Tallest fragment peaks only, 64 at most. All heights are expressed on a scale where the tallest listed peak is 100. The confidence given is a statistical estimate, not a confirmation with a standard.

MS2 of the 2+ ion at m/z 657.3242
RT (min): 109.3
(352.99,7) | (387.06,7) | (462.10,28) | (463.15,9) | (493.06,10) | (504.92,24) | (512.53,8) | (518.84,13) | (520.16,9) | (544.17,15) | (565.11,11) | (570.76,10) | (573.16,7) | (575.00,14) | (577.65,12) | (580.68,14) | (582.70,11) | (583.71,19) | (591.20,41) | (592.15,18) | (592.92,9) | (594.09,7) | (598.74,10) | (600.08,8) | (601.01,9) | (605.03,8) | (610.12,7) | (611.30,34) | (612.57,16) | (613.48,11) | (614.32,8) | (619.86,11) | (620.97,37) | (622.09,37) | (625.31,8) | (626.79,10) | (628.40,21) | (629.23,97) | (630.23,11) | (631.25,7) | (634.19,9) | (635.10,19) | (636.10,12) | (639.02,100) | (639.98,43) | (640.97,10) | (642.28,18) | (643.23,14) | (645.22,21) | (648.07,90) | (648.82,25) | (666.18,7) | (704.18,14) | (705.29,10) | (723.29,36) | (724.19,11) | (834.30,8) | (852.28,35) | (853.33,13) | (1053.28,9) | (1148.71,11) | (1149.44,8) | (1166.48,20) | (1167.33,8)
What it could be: unidentified

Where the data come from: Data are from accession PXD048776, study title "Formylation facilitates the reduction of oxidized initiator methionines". The origin of the sample is Escherichia coli. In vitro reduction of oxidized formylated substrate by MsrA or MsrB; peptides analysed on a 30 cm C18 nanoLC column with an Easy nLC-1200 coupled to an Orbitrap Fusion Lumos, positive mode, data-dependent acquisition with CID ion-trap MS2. Conditions of this sample: method: C18 nanoLC, Orbitrap Fusion Lumos, positive mode, DDA CID. Enzyme used for proteolysis: trypsin. The data were collected using CID fragmentation. Fragments were measured at unit resolution, so match them within 0.5 m/z.